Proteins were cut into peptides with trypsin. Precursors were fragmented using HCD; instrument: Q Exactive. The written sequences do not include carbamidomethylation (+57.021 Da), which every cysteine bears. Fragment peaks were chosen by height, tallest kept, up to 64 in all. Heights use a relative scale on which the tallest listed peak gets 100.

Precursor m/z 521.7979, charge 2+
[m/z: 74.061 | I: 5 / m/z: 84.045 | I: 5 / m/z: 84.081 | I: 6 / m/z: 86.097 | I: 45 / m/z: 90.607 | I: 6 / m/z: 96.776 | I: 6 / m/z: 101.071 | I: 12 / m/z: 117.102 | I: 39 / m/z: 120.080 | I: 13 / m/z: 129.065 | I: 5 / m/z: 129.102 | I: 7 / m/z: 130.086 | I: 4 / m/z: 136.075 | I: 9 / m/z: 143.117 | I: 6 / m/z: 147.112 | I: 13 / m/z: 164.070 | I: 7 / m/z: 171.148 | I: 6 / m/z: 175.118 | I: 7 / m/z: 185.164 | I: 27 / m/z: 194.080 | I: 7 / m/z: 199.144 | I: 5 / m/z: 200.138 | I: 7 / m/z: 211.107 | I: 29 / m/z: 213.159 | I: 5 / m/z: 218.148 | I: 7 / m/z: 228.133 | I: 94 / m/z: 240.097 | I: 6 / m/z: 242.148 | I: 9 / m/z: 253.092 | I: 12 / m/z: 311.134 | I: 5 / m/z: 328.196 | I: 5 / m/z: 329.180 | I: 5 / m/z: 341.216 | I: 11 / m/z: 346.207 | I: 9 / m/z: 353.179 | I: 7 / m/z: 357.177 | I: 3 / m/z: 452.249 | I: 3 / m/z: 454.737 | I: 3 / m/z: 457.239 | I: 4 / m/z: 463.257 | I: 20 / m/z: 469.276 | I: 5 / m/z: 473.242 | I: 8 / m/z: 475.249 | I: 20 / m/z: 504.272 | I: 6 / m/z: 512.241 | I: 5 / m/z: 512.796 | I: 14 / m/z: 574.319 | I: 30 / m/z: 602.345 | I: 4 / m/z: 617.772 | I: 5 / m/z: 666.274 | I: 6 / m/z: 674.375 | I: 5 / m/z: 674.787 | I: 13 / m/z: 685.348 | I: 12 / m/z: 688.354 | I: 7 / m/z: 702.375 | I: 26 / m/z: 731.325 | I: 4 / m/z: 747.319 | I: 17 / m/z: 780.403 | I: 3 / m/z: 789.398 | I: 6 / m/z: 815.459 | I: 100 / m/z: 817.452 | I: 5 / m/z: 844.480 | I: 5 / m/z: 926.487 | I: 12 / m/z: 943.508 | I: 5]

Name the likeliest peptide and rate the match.
VQLQVEQAK, 0.99

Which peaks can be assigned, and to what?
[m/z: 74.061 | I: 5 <?> / m/z: 84.045 | I: 5 <E-H2O immonium> / m/z: 84.081 | I: 6 <K-NH3 immonium> / m/z: 86.097 | I: 45 <L/I immonium> / m/z: 90.607 | I: 6 <?> / m/z: 96.776 | I: 6 <?> / m/z: 101.071 | I: 12 <Q immonium> / m/z: 117.102 | I: 39 <?> / m/z: 120.080 | I: 13 <?> / m/z: 129.065 | I: 5 <?> / m/z: 129.102 | I: 7 <y1-H2O> / m/z: 130.086 | I: 4 <y1-NH3> / m/z: 136.075 | I: 9 <?> / m/z: 143.117 | I: 6 <?> / m/z: 147.112 | I: 13 <y1> / m/z: 164.070 | I: 7 <?> / m/z: 171.148 | I: 6 <?> / m/z: 175.118 | I: 7 <?> / m/z: 185.164 | I: 27 <?> / m/z: 194.080 | I: 7 <?> / m/z: 199.144 | I: 5 <?> / m/z: 200.138 | I: 7 <a2> / m/z: 211.107 | I: 29 <b2-NH3> / m/z: 213.159 | I: 5 <?> / m/z: 218.148 | I: 7 <y2> / m/z: 228.133 | I: 94 <b2> / m/z: 240.097 | I: 6 <?> / m/z: 242.148 | I: 9 <int. QL> / m/z: 253.092 | I: 12 <?> / m/z: 311.134 | I: 5 <?> / m/z: 328.196 | I: 5 <y3-H2O> / m/z: 329.180 | I: 5 <y3-NH3> / m/z: 341.216 | I: 11 <b3> / m/z: 346.207 | I: 9 <y3> / m/z: 353.179 | I: 7 <?> / m/z: 357.177 | I: 3 <int. QVE> / m/z: 452.249 | I: 3 <b4-NH3> / m/z: 454.737 | I: 3 <?> / m/z: 457.239 | I: 4 <y4-H2O> / m/z: 463.257 | I: 20 <y8-H2O++> / m/z: 469.276 | I: 5 <b4> / m/z: 473.242 | I: 8 <?> / m/z: 475.249 | I: 20 <y4> / m/z: 504.272 | I: 6 <?> / m/z: 512.241 | I: 5 <?> / m/z: 512.796 | I: 14 <p-H2O++> / m/z: 574.319 | I: 30 <y5> / m/z: 602.345 | I: 4 <?> / m/z: 617.772 | I: 5 <?> / m/z: 666.274 | I: 6 <?> / m/z: 674.375 | I: 5 <?> / m/z: 674.787 | I: 13 <?> / m/z: 685.348 | I: 12 <y6-NH3> / m/z: 688.354 | I: 7 <?> / m/z: 702.375 | I: 26 <y6> / m/z: 731.325 | I: 4 <?> / m/z: 747.319 | I: 17 <?> / m/z: 780.403 | I: 3 <?> / m/z: 789.398 | I: 6 <?> / m/z: 815.459 | I: 100 <y7> / m/z: 817.452 | I: 5 <?> / m/z: 844.480 | I: 5 <?> / m/z: 926.487 | I: 12 <y8-NH3> / m/z: 943.508 | I: 5 <y8>]

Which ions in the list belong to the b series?
b2, b3 and b4.

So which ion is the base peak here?
At m/z 815.459: y7, corresponding to the last 7 residues (LQVEQAK), charge 1+.

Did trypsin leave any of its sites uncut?
No missed cleavages.

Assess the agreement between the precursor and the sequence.
A theoretical m/z of 521.7982 puts the error at -0.6 ppm.